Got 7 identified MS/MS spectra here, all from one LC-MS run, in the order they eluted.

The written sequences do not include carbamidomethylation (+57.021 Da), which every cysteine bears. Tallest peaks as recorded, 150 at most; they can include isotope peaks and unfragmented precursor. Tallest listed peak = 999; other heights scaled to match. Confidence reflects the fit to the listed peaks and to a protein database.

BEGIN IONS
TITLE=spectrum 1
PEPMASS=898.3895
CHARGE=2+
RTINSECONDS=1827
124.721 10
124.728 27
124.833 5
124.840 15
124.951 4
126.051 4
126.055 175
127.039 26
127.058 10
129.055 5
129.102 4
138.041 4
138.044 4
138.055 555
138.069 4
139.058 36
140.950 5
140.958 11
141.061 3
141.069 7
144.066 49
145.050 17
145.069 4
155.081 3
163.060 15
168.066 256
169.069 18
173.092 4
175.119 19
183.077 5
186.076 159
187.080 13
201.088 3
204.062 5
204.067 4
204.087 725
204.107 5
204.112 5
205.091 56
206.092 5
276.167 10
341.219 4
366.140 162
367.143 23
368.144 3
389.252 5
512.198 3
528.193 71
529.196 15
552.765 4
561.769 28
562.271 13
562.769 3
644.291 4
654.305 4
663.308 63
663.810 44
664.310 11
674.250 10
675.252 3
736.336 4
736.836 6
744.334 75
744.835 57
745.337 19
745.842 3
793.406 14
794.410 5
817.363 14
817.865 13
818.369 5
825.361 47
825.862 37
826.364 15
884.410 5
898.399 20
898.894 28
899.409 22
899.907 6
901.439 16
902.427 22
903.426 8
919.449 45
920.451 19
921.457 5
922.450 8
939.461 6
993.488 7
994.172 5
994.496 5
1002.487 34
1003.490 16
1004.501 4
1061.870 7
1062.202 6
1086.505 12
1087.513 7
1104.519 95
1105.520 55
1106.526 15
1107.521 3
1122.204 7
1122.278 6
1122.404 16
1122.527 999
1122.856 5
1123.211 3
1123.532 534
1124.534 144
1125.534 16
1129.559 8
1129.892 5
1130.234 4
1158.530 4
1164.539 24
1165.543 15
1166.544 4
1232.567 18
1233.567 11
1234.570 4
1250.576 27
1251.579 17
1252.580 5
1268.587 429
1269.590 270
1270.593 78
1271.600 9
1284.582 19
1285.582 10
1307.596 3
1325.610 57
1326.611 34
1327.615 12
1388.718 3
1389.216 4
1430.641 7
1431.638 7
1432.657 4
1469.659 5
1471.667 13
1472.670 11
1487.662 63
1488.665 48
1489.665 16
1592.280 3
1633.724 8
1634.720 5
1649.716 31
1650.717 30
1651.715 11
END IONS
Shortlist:
#1 EAESN[+876.3223]LTR (fairly confident)
Mass error: +0.8 ppm; Source protein: Secreted protein acidic and rich in cysteine (732958, Q1HPY3); Position in protein: 223-230; Species: Bombyx mori
Peak labels:
1122.527 → Y1
204.087 → ox HexNAc
138.055 → ox HexNAc fragment
1123.532 → Y1 iso1
1268.587 → Y1+Fuc
1269.590 → Y1+Fuc iso1
168.066 → ox HexNAc-2H2O
366.140 → ox HexHexNAc
186.076 → ox HexNAc-H2O
1124.534 → Y1 iso2
1270.593 → Y1+Fuc iso2
744.334 → Y3 2+
528.193 → ox Hex2HexNAc
663.308 → Y2 2+
1487.662 → Y3
744.835 → Y3 2+ iso1
1325.610 → Y2
205.091 → ox HexNAc iso1
144.066 → ox HexNAc fragment
1488.665 → Y3 iso1
825.361 → Y4 2+
919.449 → Y0
663.810 → Y2 2+ iso1
825.862 → Y4 2+ iso1
139.058 → ox HexNAc fragment iso1
1326.611 → Y2 iso1
1649.716 → Y4
1650.717 → Y4 iso1
561.769 → Y1 2+
367.143 → ox HexHexNAc iso1
920.451 → Y0 iso1
175.119 → y_1
745.337 → Y3 2+ iso2
169.069 → ox HexNAc-2H2O iso1
1125.534 → Y1 iso3
1489.665 → Y3 iso2
826.364 → Y4 2+ iso2
529.196 → ox Hex2HexNAc iso1
562.271 → Y1 2+ iso1
1471.667 → Y2+Fuc
187.080 → ox HexNAc-H2O iso1
1327.615 → Y2 iso2
1651.715 → Y4 iso2
664.310 → Y2 2+ iso2
1472.670 → Y2+Fuc iso1
276.167 → y_2
1271.600 → Y1+Fuc iso3
921.457 → Y0 iso2
206.092 → ox HexNAc iso2
183.077 → int AE-H2O
173.092 → int AE-CO
145.069 → ox HexNAc fragment iso1
745.842 → Y3 2+ iso3
368.144 → ox HexHexNAc iso2
201.088 → int AE
562.769 → Y1 2+ iso2

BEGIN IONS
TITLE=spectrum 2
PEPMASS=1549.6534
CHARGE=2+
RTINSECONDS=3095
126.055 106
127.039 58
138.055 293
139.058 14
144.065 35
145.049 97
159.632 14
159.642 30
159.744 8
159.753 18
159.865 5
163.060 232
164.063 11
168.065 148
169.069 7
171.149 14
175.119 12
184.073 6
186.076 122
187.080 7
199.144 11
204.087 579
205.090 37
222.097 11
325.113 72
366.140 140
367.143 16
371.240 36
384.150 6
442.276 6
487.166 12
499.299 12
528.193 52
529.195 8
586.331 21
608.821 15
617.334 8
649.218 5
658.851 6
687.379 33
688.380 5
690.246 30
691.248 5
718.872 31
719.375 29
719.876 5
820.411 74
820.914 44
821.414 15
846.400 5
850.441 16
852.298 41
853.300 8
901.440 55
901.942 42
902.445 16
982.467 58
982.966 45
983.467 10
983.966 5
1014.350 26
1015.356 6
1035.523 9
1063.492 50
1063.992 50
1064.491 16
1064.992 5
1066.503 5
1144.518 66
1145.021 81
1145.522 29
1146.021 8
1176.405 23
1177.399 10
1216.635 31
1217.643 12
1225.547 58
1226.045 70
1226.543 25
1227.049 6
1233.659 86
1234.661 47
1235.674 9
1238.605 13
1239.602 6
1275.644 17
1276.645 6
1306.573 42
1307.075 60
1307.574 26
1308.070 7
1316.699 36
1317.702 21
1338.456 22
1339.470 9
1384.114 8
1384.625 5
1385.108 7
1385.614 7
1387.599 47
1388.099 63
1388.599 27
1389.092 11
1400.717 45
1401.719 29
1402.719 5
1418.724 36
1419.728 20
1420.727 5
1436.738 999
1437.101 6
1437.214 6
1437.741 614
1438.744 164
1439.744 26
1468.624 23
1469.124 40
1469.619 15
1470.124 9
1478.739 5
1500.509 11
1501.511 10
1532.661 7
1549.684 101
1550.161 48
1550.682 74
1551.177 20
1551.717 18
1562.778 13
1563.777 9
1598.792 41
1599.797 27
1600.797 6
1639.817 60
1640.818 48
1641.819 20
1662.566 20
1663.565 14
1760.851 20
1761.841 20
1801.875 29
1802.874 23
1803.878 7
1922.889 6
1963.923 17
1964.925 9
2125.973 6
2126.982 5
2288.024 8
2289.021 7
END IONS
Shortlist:
#1 VVAN[+1864.6342]YTSGAPVR (fairly confident)
Mass error: +2.2 ppm; Source protein: CD109 antigen (A0A8R2M5Y3); Position in protein: 349-360; Species: Bombyx mori
Peak labels:
1436.738 → Y1
1437.741 → Y1 iso1
204.087 → ox HexNAc
138.055 → ox HexNAc fragment
1438.744 → Y1 iso2
168.065 → ox HexNAc-2H2O
366.140 → ox HexHexNAc
186.076 → ox HexNAc-H2O
1233.659 → Y0
820.411 → Y2 2+
1639.817 → Y2
982.467 → Y4 2+
901.440 → Y3 2+
528.193 → ox Hex2HexNAc
1063.992 → Y5 2+ iso1
1063.492 → Y5 2+
1640.818 → Y2 iso1
1234.661 → Y0 iso1
982.966 → Y4 2+ iso1
820.914 → Y2 2+ iso1
901.942 → Y3 2+ iso1
205.090 → ox HexNAc iso1
371.240 → y_3
144.065 → ox HexNAc fragment
687.379 → y_7
718.872 → Y1 2+
719.375 → Y1 2+ iso1
1801.875 → Y3
1439.744 → Y1 iso3
1802.874 → Y3 iso1
586.331 → y_6
1641.819 → Y2 iso2
1963.923 → Y4
850.441 → y_8
902.445 → Y3 2+ iso2
367.143 → ox HexHexNAc iso1
1064.491 → Y5 2+ iso2
821.414 → Y2 2+ iso2
139.058 → ox HexNAc fragment iso1
171.149 → a_2
175.119 → y_1
499.299 → y_5
199.144 → b_2
983.467 → Y4 2+ iso2
1964.925 → Y4 iso1
1235.674 → Y0 iso2
529.195 → ox Hex2HexNAc iso1
1803.878 → Y3 iso2
169.069 → ox HexNAc-2H2O iso1
187.080 → ox HexNAc-H2O iso1
688.380 → y_7 iso1
983.966 → Y4 2+ iso3
719.876 → Y1 2+ iso2
1064.992 → Y5 2+ iso3

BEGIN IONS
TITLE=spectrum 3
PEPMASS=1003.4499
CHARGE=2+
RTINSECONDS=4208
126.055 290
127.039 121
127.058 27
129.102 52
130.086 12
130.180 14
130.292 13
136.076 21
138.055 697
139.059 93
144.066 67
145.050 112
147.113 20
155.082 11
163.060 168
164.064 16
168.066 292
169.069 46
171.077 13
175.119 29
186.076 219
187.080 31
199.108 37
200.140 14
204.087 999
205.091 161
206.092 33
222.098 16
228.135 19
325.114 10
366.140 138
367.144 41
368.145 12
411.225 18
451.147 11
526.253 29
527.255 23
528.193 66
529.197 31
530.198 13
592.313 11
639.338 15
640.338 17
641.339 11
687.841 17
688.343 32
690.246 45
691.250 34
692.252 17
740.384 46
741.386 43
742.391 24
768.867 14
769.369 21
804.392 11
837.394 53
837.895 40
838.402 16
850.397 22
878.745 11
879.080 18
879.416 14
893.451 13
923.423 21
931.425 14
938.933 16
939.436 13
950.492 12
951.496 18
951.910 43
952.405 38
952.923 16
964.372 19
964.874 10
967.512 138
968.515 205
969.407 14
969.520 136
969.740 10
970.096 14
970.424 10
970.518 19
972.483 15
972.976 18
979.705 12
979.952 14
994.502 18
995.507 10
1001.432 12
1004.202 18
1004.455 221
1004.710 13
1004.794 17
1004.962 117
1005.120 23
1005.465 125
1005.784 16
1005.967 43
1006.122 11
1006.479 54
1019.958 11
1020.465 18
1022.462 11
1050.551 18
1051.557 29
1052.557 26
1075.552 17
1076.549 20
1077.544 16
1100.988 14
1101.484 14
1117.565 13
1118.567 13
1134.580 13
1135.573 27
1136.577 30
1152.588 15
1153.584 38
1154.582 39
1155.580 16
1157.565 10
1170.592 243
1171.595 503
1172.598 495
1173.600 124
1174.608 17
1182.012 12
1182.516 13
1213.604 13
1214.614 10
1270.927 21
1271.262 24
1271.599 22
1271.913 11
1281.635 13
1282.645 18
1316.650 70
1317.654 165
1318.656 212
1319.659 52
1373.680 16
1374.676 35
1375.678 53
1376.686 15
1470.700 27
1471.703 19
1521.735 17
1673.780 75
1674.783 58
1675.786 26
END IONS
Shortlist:
#1 N[+1038.3751]ITIDTYK (fairly confident)
Mass error: +3.9 ppm
Peak labels:
204.087 → ox HexNAc
138.055 → ox HexNAc fragment
168.066 → ox HexNAc-2H2O
1170.592 → Y1
186.076 → ox HexNAc-H2O
205.091 → ox HexNAc iso1
366.140 → ox HexHexNAc
967.512 → Y0
139.059 → ox HexNAc fragment iso1
1316.650 → Y1+Fuc
144.066 → ox HexNAc fragment
528.193 → ox Hex2HexNAc
129.102 → y_1-H2O
740.384 → y_6
169.069 → ox HexNAc-2H2O iso1
741.386 → y_6 iso1
367.144 → ox HexHexNAc iso1
206.092 → ox HexNAc iso2
529.197 → ox Hex2HexNAc iso1
187.080 → ox HexNAc-H2O iso1
526.253 → y_4
742.391 → y_6 iso2
136.076 → Y immonium
147.113 → y_1
228.135 → b_2
411.225 → y_3
640.338 → b_6-H2O
1373.680 → Y2
639.338 → y_5
200.140 → a_2
530.198 → ox Hex2HexNAc iso2
368.145 → ox HexHexNAc iso2
130.086 → y_1-NH3
641.339 → b_6-H2O iso1

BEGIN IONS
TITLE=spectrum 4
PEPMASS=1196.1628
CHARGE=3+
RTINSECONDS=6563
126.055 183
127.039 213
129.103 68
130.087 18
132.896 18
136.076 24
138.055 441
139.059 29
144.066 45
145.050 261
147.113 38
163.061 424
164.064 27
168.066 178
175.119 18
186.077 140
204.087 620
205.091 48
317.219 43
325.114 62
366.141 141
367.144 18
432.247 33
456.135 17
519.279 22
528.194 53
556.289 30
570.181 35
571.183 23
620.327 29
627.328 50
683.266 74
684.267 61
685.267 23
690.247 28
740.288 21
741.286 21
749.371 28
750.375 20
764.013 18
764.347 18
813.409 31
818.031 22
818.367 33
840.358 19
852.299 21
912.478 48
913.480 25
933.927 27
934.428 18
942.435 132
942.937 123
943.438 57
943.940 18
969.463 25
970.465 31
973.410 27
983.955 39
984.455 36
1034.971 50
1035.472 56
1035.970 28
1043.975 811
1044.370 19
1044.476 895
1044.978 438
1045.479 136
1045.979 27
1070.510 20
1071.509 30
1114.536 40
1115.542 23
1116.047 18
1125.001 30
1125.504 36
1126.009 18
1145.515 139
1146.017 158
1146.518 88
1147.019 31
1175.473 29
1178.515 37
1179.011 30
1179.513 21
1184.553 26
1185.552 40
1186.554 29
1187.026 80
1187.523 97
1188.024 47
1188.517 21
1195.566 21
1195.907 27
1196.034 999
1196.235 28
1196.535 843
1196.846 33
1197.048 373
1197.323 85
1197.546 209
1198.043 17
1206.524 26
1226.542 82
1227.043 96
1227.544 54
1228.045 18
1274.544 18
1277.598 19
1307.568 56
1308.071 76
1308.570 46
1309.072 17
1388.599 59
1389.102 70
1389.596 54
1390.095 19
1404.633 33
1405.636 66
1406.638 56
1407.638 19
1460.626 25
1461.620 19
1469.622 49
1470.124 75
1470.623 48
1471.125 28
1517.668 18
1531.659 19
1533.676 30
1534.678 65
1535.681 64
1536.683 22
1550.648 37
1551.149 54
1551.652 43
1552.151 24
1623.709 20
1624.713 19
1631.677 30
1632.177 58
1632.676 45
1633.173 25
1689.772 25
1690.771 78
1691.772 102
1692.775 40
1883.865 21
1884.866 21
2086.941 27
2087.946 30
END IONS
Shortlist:
#1 FTIGHAWVSDYGSSDNK plus an N-glycan near 1703 Da; its composition is open (fairly confident)
Peak labels:
1044.476 → Y1 2+ iso1
1043.975 → Y1 2+
204.087 → ox HexNAc
138.055 → ox HexNAc fragment
1044.978 → Y1 2+ iso2
168.066 → ox HexNAc-2H2O
1146.017 → Y2 2+ iso1
366.141 → ox HexHexNAc
186.077 → ox HexNAc-H2O
1145.515 → Y2 2+
1045.479 → Y1 2+ iso3
942.435 → Y0 2+
942.937 → Y0 2+ iso1
1227.043 → Y3 2+ iso1
1146.518 → Y2 2+ iso2
1226.542 → Y3 2+
1308.071 → Y4 2+ iso1
1389.102 → Y5 2+ iso1
129.103 → y_1-H2O
1388.599 → Y5 2+
943.438 → Y0 2+ iso2
1307.568 → Y4 2+
1389.596 → Y5 2+ iso2
1227.544 → Y3 2+ iso2
528.194 → ox Hex2HexNAc
627.328 → b_6
912.478 → b_8
205.091 → ox HexNAc iso1
1308.570 → Y4 2+ iso2
144.066 → ox HexNAc fragment
1114.536 → b_10
147.113 → y_1
818.367 → Y3 3+ iso1
813.409 → b_7
1147.019 → Y2 2+ iso3
556.289 → b_5
2087.946 → Y1 iso1
139.059 → ox HexNAc fragment iso1
2086.941 → Y1
913.480 → b_8 iso1
136.076 → Y immonium
1115.542 → b_10 iso1
818.031 → Y3 3+
1883.865 → Y0
1884.866 → Y0 iso1
1623.709 → b_15
1390.095 → Y5 2+ iso3
1277.598 → b_11
1624.713 → b_15 iso1
1228.045 → Y3 2+ iso3
764.347 → Y2 3+ iso1
367.144 → ox HexHexNAc iso1
130.087 → y_1-NH3
943.940 → Y0 2+ iso3
764.013 → Y2 3+
1309.072 → Y4 2+ iso3

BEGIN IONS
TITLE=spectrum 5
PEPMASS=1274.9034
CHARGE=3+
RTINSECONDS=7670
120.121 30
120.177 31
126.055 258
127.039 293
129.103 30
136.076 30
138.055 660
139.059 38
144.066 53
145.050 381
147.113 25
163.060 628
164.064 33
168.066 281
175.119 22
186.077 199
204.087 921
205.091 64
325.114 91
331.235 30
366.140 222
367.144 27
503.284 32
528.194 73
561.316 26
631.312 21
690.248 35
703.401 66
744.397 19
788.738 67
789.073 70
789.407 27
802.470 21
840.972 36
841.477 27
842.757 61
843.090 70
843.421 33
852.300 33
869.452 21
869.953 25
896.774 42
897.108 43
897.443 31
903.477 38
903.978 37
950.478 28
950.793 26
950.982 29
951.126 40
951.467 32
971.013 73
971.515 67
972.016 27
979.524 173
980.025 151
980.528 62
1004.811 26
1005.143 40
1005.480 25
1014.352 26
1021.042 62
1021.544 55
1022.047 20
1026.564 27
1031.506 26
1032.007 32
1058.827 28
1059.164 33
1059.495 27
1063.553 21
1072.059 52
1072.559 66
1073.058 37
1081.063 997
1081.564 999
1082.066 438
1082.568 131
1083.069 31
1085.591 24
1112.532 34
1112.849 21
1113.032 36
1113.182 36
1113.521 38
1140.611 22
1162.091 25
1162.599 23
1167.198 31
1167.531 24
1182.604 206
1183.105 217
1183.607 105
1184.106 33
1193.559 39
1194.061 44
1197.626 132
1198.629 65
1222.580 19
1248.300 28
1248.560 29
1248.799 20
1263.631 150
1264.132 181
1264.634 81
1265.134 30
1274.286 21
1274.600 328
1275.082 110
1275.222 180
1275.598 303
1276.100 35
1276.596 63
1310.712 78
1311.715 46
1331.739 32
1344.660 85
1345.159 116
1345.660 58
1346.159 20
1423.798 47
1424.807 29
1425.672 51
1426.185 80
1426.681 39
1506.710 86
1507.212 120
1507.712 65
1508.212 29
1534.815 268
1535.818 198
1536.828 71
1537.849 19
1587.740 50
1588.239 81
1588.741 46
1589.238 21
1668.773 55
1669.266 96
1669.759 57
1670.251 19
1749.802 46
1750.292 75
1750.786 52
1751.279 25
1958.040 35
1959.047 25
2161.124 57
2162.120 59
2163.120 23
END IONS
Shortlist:
#1 YNGSLLLGNSHVSLGDAIK carrying about 1865 Da of N-glycan of unsettled composition (fairly confident)
Peak labels:
1081.564 → Y1 2+ iso1
1081.063 → Y1 2+
204.087 → ox HexNAc
138.055 → ox HexNAc fragment
1082.066 → Y1 2+ iso2
168.066 → ox HexNAc-2H2O
366.140 → ox HexHexNAc
1183.105 → Y2 2+ iso1
1182.604 → Y2 2+
186.077 → ox HexNAc-H2O
1264.132 → Y3 2+ iso1
979.524 → Y0 2+
980.025 → Y0 2+ iso1
1263.631 → Y3 2+
1197.626 → y_12
1082.568 → Y1 2+ iso3
1345.159 → Y4 2+ iso1
1183.607 → Y2 2+ iso2
1344.660 → Y4 2+
1264.634 → Y3 2+ iso2
1426.185 → Y5 2+ iso1
1310.712 → y_13
528.194 → ox Hex2HexNAc
843.090 → Y3 3+ iso1
789.073 → Y2 3+ iso1
788.738 → Y2 3+
703.401 → y_7
1198.629 → y_12 iso1
205.091 → ox HexNAc iso1
980.528 → Y0 2+ iso2
842.757 → Y3 3+
2162.120 → Y1 iso1
1345.660 → Y4 2+ iso2
2161.124 → Y1
144.066 → ox HexNAc fragment
1425.672 → Y5 2+
1423.798 → y_14
1311.715 → y_13 iso1
897.108 → Y4 3+ iso1
896.774 → Y4 3+
951.126 → Y5 3+ iso1
1426.681 → Y5 2+ iso2
139.059 → ox HexNAc fragment iso1
840.972 → y_17 2+
1958.040 → Y0
1184.106 → Y2 2+ iso3
843.421 → Y3 3+ iso2
503.284 → y_5
951.467 → Y5 3+ iso2
897.443 → Y4 3+ iso2
129.103 → y_1-H2O
331.235 → y_3
136.076 → Y immonium
1265.134 → Y3 2+ iso3
1424.807 → y_14 iso1
1026.564 → y_10
367.144 → ox HexHexNAc iso1
789.407 → Y2 3+ iso2
841.477 → y_17 2+ iso1
950.793 → Y5 3+
1959.047 → Y0 iso1
147.113 → y_1
2163.120 → Y1 iso2
1140.611 → y_11
802.470 → y_8
631.312 → b_6-NH3
1346.159 → Y4 2+ iso3
744.397 → b_7-NH3

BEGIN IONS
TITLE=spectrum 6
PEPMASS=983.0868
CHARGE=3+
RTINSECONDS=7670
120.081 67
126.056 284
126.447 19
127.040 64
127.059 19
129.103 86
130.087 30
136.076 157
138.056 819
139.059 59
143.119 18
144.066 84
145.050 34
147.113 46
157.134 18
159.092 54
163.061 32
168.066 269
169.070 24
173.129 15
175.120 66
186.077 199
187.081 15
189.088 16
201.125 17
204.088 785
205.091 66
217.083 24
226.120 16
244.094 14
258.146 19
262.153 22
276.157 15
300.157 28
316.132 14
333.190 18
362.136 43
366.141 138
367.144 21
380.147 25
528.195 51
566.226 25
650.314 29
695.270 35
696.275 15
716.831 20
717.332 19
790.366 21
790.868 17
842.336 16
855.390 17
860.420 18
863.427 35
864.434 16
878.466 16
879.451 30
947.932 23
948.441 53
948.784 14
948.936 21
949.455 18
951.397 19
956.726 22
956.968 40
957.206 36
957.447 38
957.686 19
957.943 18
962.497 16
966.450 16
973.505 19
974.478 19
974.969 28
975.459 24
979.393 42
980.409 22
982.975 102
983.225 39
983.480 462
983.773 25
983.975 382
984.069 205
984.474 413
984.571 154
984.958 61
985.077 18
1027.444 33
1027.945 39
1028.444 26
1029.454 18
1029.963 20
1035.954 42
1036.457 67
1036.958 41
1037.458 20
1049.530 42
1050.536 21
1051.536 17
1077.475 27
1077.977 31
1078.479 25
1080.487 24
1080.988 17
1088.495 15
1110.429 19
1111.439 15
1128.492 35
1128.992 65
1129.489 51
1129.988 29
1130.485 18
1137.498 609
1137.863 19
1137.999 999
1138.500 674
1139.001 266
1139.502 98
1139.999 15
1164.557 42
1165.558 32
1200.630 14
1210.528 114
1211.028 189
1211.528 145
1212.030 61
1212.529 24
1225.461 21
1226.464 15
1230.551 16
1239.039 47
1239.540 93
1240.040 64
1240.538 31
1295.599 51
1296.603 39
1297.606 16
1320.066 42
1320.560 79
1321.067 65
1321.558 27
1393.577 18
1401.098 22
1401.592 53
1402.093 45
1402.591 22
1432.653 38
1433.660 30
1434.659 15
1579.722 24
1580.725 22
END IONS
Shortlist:
#1 DTYWEFHMDSVNVNASR carrying about 876 Da of N-glycan of unsettled composition (fairly confident)
Peak labels:
1137.999 → Y1 2+ iso1
138.056 → ox HexNAc fragment
204.088 → ox HexNAc
1138.500 → Y1 2+ iso2
1137.498 → Y1 2+
168.066 → ox HexNAc-2H2O
1139.001 → Y1 2+ iso3
186.077 → ox HexNAc-H2O
1211.028 → Y1+Fuc 2+ iso1
136.076 → Y immonium
1211.528 → Y1+Fuc 2+ iso2
366.141 → ox HexHexNAc
1210.528 → Y1+Fuc 2+
1239.540 → Y2 2+ iso1
144.066 → ox HexNAc fragment
1320.560 → Y3 2+ iso1
1036.457 → Y0 2+ iso1
120.081 → F immonium
175.120 → y_1
205.091 → ox HexNAc iso1
1321.067 → Y3 2+ iso2
1240.040 → Y2 2+ iso2
1212.030 → Y1+Fuc 2+ iso3
139.059 → ox HexNAc fragment iso1
159.092 → W immonium
1401.592 → Y4 2+ iso1
528.195 → ox Hex2HexNAc
1239.039 → Y2 2+
1402.093 → Y4 2+ iso2
362.136 → b_3-H2O
1035.954 → Y0 2+
979.393 → b_7
1320.066 → Y3 2+
1036.958 → Y0 2+ iso2
695.270 → b_5
1240.538 → Y2 2+ iso3
1321.558 → Y3 2+ iso3
566.226 → b_4
380.147 → b_3
217.083 → b_2
169.070 → ox HexNAc-2H2O iso1
1402.591 → Y4 2+ iso3
262.153 → y_2
1401.098 → Y4 2+
367.144 → ox HexHexNAc iso1
1225.461 → b_9
1037.458 → Y0 2+ iso3
1110.429 → b_8
951.397 → a_7
333.190 → y_3
189.088 → a_2
842.336 → b_6
1226.464 → b_9 iso1
1111.439 → b_8 iso1
187.081 → ox HexNAc-H2O iso1
696.275 → b_5 iso1
316.132 → int WE

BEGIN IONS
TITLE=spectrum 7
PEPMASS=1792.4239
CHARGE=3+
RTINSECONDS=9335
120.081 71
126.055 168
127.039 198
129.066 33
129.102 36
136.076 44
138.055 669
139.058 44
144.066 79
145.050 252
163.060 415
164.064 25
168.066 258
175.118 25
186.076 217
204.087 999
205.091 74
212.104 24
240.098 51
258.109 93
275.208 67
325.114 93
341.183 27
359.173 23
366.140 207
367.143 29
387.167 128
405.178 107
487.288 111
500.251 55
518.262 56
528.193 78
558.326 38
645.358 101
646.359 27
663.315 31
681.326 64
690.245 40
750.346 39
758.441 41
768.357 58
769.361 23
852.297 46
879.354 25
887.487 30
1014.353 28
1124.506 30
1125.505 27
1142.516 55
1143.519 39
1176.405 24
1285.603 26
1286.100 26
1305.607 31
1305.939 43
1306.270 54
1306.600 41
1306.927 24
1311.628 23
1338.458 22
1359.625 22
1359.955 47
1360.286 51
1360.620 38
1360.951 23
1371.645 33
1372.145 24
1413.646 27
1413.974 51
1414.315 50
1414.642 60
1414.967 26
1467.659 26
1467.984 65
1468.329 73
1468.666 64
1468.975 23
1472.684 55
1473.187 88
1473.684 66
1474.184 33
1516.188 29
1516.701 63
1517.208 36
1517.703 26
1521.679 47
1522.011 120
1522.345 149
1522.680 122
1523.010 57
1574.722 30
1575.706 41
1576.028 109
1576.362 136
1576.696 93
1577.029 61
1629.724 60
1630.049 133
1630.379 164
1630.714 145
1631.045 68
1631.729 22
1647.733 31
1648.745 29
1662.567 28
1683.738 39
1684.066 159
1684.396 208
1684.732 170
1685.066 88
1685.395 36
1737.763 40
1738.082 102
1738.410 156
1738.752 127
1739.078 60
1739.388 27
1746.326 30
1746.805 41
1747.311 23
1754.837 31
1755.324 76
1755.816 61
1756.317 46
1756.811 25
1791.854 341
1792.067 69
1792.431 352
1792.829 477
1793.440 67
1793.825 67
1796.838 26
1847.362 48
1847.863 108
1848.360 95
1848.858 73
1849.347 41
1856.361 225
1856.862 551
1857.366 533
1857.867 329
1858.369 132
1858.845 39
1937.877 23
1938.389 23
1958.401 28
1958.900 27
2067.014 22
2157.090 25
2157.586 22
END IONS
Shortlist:
#1 EQFLYSPNYPDEYPNLLN[+1864.6342]CTYEISAPDKK picked at isotope +2 (fairly confident)
Source protein: Cubilin (A0A8R2R269); Position in protein: 2992-3020; Species: Bombyx mori
Peak labels:
204.087 → ox HexNAc
138.055 → ox HexNAc fragment
1856.862 → Y1 2+ iso1
1857.366 → Y1 2+ iso2
1857.867 → Y1 2+ iso3
168.066 → ox HexNAc-2H2O
1856.361 → Y1 2+
186.076 → ox HexNAc-H2O
366.140 → ox HexHexNAc
387.167 → b_3-H2O
487.288 → y_4
405.178 → b_3
645.358 → y_6
258.109 → b_2
144.066 → ox HexNAc fragment
528.193 → ox Hex2HexNAc
205.091 → ox HexNAc iso1
1468.329 → Y5 3+ iso2
120.081 → F immonium
275.208 → y_2
1467.984 → Y5 3+ iso1
1468.666 → Y5 3+ iso3
681.326 → b_5
1414.642 → Y4 3+ iso3
768.357 → b_6
518.262 → b_4
1142.516 → b_9
500.251 → b_4-H2O
1306.270 → Y2 3+ iso2
240.098 → b_2-H2O
1413.974 → Y4 3+ iso1
1360.286 → Y3 3+ iso2
1414.315 → Y4 3+ iso2
1359.955 → Y3 3+ iso1
136.076 → Y immonium
139.058 → ox HexNAc fragment iso1
1305.939 → Y2 3+ iso1
1306.600 → Y2 3+ iso3
758.441 → y_7
750.346 → b_6-H2O
1143.519 → b_9 iso1
558.326 → y_5
1360.620 → Y3 3+ iso3
129.102 → y_1-H2O
1305.607 → Y2 3+
663.315 → b_5-H2O
887.487 → y_8
1124.506 → b_9-H2O
367.143 → ox HexHexNAc iso1
1413.646 → Y4 3+
646.359 → y_6 iso1
341.183 → int PDK
1125.505 → b_9-H2O iso1
1467.659 → Y5 3+
212.104 → int PN
769.361 → b_6 iso1
1311.628 → y_11
1359.625 → Y3 3+

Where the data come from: The sample derives from Bombyx mori. The study characterises the N-glycome and N-glycoproteome of the silkworm Bombyx mori larvae and pupae, including virus-susceptible and virus-resistant strains, and finds glucuronylated and phosphorylcholine-modified glycans. The deposited run is a HILIC-enriched tryptic glycopeptide sample used to identify which proteins carry these glycans. Experimental condition: extract: HILIC glycopeptide enrichment, trypsin in-solution digest. For digestion, trypsin was used. The spectra come from Q Exactive HF, and fragmentation was by HCD.